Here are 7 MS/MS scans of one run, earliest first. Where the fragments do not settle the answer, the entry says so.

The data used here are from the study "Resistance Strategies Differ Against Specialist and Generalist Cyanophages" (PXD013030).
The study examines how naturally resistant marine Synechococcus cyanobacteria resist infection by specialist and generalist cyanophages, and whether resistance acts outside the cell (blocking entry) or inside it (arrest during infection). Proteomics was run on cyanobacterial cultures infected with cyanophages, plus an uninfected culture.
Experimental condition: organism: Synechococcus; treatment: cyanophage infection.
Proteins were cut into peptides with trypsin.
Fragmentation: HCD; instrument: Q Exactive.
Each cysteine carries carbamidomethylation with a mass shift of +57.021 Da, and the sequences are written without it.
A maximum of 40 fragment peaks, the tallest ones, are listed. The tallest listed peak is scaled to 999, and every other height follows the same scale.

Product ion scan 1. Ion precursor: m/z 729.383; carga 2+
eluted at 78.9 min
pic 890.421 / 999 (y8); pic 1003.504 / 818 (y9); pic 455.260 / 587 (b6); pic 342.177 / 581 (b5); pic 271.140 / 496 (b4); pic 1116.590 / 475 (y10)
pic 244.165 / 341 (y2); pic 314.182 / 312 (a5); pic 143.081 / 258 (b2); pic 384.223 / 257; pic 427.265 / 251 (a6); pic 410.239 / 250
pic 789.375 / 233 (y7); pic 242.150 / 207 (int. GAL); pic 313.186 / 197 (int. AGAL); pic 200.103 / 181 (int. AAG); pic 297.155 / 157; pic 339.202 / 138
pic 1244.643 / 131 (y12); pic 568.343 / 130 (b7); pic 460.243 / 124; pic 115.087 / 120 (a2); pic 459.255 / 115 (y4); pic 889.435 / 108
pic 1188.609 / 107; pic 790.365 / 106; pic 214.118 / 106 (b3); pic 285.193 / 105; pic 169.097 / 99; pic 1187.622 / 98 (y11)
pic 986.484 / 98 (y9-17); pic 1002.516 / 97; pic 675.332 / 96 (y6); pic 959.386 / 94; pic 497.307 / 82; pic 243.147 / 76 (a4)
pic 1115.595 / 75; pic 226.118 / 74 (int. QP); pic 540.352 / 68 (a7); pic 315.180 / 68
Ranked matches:
  AAAGALITNTN[+0.9840]SQPK (0.80)
  AAAGALITNTNSQ[+0.9840]PK (0.15)
Same sequence; the site is what is uncertain.

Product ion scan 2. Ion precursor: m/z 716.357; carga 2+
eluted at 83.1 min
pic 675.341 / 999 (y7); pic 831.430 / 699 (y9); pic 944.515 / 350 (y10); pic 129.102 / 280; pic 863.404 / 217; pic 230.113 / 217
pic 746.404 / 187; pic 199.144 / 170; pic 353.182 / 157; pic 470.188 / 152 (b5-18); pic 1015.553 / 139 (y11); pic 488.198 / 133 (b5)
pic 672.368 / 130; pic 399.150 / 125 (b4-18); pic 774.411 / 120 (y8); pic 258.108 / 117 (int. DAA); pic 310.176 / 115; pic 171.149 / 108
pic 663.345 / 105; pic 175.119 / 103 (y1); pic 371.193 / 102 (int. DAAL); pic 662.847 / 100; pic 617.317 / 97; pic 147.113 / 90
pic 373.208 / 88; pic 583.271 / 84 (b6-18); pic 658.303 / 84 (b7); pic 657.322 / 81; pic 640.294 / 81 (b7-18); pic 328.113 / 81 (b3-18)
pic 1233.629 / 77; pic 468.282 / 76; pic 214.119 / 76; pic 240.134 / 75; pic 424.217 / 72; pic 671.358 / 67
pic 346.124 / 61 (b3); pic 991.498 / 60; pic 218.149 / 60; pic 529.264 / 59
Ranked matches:
  ETDAALGVPTGSASR (0.75)

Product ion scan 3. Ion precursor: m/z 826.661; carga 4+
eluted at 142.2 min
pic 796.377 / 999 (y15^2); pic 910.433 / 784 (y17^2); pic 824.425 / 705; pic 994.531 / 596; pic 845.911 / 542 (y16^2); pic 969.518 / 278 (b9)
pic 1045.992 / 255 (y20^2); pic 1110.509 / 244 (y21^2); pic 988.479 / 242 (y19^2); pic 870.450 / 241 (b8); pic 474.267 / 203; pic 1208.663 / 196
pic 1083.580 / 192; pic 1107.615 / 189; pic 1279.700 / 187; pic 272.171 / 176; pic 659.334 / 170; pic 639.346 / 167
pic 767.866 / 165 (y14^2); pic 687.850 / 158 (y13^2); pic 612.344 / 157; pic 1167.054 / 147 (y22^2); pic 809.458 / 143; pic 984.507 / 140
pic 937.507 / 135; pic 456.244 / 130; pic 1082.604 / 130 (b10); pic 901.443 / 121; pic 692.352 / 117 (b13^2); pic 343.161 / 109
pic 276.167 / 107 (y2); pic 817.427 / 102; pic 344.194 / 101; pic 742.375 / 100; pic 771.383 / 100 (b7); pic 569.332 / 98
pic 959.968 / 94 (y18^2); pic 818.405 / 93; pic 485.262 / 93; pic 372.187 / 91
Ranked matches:
  KMPQTGQVVLEDGVEVGCGSTIDRPSVGETR isolated at M+2 (0.99)
Elemental formula: C136H229N41O50S2
Matched intensity: 51%
Bond coverage: 13 of 30

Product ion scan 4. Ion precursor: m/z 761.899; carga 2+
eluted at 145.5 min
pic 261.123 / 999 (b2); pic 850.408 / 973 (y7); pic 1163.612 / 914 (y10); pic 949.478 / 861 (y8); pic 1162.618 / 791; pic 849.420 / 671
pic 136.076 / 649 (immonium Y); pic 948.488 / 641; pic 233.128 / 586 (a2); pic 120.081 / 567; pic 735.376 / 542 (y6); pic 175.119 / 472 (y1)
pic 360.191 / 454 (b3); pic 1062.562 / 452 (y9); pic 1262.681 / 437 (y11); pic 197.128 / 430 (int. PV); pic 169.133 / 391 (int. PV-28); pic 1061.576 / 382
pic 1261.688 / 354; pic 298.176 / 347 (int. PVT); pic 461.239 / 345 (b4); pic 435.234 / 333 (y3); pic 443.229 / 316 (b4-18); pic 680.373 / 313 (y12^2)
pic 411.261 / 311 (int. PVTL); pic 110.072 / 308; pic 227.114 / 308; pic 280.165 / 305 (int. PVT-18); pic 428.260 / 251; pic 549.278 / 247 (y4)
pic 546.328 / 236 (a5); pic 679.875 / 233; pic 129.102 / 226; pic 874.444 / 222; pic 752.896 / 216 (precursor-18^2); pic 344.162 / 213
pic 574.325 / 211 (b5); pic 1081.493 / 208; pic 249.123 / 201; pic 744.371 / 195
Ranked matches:
  YPVTLVN[+0.9840]SVNPYR (0.95)
Elemental formula: C70H107N17O21
Matched intensity: 66%
Bond coverage: 10 of 12

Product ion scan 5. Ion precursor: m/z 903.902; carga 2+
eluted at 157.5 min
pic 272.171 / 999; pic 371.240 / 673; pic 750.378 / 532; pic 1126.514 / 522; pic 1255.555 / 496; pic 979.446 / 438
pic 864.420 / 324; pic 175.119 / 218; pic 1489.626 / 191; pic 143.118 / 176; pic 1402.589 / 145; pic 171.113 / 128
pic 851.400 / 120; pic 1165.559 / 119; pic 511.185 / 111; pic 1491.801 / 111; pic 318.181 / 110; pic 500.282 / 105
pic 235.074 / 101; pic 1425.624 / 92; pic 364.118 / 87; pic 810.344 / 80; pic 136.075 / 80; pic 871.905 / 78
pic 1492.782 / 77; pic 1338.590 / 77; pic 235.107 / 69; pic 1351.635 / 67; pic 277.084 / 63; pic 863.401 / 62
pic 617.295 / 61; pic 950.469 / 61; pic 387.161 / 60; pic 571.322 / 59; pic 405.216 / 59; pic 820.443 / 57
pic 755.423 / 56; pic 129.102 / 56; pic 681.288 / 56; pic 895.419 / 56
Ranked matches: no confident match

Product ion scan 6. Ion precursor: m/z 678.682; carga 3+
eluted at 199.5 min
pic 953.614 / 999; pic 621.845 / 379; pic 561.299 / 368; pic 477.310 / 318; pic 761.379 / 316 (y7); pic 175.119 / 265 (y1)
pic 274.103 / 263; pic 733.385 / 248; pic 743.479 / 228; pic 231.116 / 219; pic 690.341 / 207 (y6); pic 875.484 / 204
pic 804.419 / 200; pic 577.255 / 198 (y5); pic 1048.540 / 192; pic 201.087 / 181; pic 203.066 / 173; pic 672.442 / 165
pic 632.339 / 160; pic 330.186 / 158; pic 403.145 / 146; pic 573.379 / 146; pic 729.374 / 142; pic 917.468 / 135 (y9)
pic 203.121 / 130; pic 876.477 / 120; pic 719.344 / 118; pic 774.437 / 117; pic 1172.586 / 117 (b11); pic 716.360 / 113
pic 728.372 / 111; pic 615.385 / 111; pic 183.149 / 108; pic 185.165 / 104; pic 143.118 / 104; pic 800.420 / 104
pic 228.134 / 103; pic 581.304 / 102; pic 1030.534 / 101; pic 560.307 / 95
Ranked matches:
  VGRPDWLGSFGVALSDEAR isolated at M+2 (0.90)
Elemental formula: C90H138N26O28
Matched intensity: 16%
Bond coverage: 6 of 18
Further peaks fit a co-eluting peptide: VMVVAGALEDPFATAGLSER/3 at m/z 678.35, with b2 231.116, b3 330.186, y5 561.299, y6 632.339, y7 733.385, y8 804.419, y10 1048.540

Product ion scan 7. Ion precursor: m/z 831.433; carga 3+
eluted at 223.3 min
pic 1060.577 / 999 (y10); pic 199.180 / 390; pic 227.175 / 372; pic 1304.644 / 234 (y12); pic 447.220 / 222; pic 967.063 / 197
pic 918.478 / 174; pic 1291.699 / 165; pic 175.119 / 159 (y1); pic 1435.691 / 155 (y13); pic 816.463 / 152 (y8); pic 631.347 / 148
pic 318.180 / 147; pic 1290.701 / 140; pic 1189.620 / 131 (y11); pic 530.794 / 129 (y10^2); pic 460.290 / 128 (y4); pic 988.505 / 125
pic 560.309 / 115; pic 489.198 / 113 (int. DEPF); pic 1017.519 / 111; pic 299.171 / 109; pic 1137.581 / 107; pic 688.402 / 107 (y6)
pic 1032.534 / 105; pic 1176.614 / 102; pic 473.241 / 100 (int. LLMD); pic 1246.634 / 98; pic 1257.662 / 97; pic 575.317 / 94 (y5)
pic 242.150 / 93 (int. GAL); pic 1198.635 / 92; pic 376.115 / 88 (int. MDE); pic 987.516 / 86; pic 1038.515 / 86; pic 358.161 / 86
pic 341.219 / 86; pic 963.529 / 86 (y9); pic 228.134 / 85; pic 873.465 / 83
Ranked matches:
  ALSINPSM[+15.9949]LLMDEPFGALDALTR isolated at M+1 (0.80)